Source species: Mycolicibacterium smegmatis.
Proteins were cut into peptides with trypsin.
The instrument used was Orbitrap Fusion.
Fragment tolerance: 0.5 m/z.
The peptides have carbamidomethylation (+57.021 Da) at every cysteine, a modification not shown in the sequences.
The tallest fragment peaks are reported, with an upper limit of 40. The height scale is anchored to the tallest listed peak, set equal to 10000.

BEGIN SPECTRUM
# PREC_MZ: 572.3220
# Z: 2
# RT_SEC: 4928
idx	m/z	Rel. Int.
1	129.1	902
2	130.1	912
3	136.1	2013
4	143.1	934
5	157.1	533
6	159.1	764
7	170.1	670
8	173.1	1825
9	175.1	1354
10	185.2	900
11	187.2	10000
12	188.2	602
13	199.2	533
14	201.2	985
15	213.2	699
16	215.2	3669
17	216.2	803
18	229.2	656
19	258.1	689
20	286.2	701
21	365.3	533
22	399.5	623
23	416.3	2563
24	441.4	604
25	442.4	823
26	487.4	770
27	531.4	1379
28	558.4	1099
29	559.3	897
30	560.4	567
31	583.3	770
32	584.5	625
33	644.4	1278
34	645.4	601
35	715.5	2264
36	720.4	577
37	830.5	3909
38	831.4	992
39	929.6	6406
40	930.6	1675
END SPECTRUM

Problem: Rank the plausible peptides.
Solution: {"TIVDALDGLAR": "99%"}

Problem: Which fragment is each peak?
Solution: 157.1 (y(1)-H2O) | 175.1 (y(1)) | 187.2 (a(2)) | 215.2 (b(2)) | 229.2 (y(2)-NH3) | 286.2 (a(3)) | 416.3 (y(4)) | 531.4 (y(5)) | 644.4 (y(6)) | 645.4 (y(6) isotope) | 715.5 (y(7)) | 830.5 (y(8)) | 831.4 (y(8) isotope) | 929.6 (y(9)) | 930.6 (y(9) isotope)